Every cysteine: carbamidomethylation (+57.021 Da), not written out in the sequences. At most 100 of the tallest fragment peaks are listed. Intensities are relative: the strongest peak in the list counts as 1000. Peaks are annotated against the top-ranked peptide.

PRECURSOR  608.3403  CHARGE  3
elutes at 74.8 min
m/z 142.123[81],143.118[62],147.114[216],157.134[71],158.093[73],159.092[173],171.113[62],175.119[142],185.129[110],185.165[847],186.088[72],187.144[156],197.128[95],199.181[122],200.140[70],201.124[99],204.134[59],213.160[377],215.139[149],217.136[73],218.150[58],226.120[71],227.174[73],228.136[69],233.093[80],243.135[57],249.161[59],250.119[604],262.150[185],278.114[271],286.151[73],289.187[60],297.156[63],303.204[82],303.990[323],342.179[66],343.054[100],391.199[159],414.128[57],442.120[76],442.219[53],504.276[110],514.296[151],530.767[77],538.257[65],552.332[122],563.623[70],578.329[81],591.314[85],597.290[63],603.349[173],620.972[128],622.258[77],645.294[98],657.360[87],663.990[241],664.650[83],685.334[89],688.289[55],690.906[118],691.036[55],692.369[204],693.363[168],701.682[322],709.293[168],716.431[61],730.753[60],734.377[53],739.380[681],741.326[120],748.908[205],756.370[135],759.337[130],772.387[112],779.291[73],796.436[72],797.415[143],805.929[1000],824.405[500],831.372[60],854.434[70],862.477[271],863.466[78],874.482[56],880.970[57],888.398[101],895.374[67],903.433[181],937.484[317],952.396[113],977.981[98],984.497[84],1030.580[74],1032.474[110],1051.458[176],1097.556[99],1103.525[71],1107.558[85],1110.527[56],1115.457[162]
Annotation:
  805.929 y14^2
  185.165 a2
  213.160 b2
  862.477 y15^2
  147.114 y1
  748.908 y13^2
  692.369 y12^2
  514.296 y5
  797.415 y14-NH3^2
  201.124 y2-NH3
  200.140 y2-H2O
  342.179 NLN internal
  297.156 PQA internal
  289.187 y3
  218.150 y2
Call: VLNLNEELRDIPQAAK, probability 99%
Monoisotopic mass: 1821.9949 Da; Precursor error: +2.3 ppm; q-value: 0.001; Organism: Bos taurus; Order not fixed by the main ion series: N5-I11, P12-Q13
Likely interfering peptide: NYIMDFQVGK [z=2] - y2 204.134, b2 278.114, y3 303.204, b3 391.199, y5 578.329, y8 937.484

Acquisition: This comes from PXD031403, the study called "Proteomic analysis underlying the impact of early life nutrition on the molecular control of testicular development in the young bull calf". The biological material was derived from Bos taurus. The sample: material: testes parenchyma. Proteins were cut into peptides with trypsin. These are HCD spectra acquired on Q Exactive.